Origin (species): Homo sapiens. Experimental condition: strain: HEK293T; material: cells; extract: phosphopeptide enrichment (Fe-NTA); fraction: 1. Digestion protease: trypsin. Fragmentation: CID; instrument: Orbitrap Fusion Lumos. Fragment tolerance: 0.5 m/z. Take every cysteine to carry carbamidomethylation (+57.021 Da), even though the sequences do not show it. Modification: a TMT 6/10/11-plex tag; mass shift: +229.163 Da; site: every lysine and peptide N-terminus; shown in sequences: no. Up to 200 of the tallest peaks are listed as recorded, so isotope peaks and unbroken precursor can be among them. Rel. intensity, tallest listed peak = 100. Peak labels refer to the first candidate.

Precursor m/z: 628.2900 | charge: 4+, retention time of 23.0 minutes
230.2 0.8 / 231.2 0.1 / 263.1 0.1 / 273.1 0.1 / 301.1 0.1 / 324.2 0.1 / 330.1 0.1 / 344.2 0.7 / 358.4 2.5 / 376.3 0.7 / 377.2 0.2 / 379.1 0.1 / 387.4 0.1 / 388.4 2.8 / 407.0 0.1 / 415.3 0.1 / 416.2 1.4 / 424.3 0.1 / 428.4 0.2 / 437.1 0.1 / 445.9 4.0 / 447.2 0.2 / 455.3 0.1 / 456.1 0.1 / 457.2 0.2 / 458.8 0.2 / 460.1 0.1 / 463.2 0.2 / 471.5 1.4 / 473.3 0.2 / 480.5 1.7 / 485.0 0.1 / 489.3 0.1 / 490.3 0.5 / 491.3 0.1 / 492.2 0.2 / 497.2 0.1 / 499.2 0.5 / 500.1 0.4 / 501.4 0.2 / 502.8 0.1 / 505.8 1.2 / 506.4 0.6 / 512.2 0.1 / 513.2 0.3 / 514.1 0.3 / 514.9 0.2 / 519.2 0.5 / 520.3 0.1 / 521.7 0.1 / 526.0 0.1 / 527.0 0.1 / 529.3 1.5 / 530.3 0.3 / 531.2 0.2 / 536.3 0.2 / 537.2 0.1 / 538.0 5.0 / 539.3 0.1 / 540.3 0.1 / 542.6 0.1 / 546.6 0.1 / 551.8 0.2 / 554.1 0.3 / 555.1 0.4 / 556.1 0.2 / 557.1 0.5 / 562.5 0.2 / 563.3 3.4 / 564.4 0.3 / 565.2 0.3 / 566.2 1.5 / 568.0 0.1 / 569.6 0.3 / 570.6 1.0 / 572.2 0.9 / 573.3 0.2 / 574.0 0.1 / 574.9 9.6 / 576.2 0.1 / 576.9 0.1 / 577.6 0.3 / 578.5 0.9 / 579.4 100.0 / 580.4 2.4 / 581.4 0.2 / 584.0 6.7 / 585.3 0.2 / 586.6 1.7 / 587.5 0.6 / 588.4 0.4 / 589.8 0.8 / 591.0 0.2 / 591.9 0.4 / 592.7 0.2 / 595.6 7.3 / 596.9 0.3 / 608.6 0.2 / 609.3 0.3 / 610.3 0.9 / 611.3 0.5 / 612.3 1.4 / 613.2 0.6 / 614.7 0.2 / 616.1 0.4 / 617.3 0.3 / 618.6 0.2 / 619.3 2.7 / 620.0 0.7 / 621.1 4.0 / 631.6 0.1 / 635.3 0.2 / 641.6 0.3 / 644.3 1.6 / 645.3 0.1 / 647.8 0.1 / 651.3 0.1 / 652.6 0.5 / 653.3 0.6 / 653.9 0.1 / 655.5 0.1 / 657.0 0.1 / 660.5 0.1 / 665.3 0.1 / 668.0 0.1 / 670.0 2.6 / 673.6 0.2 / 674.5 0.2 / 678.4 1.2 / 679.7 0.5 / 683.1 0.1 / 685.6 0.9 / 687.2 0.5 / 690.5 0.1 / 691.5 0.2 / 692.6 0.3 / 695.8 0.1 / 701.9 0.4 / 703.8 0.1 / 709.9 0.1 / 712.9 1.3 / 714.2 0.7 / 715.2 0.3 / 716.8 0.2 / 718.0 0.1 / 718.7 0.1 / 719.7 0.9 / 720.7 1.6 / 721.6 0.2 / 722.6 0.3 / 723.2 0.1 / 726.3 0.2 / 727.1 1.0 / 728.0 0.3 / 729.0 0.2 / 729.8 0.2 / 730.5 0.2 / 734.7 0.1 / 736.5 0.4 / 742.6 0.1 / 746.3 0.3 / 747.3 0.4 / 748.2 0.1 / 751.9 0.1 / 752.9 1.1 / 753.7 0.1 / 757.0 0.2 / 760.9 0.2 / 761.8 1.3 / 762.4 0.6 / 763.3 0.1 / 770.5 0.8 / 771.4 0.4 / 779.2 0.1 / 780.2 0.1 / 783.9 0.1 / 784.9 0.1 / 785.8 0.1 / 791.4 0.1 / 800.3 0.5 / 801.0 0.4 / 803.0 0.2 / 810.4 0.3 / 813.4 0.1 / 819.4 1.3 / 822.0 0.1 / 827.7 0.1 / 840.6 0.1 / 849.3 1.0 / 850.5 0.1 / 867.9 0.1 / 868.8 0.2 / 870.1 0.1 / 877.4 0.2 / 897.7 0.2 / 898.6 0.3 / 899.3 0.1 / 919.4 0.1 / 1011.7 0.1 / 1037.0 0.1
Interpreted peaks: 388.4 -> y4++ | 445.9 -> y5++ | 538.0 -> y7-H3PO4++ | 563.3 -> b6-H3PO4++ | 579.4 -> b10+++ | 595.6 -> y8-H3PO4++ | 619.3 -> y3 | 621.1 -> b7-H3PO4++ | 670.0 -> b7++
Suggested sequence: QKPES(+79.97)DDDS(+79.97)DRENK (secure, 99%)
Chemical formula: C88[13C]12H165N24[15N]3O43P2
Mass error: -1.4 ppm
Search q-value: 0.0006
Order not shown by the fragments: Q1-D7, D8-S9, E12-K14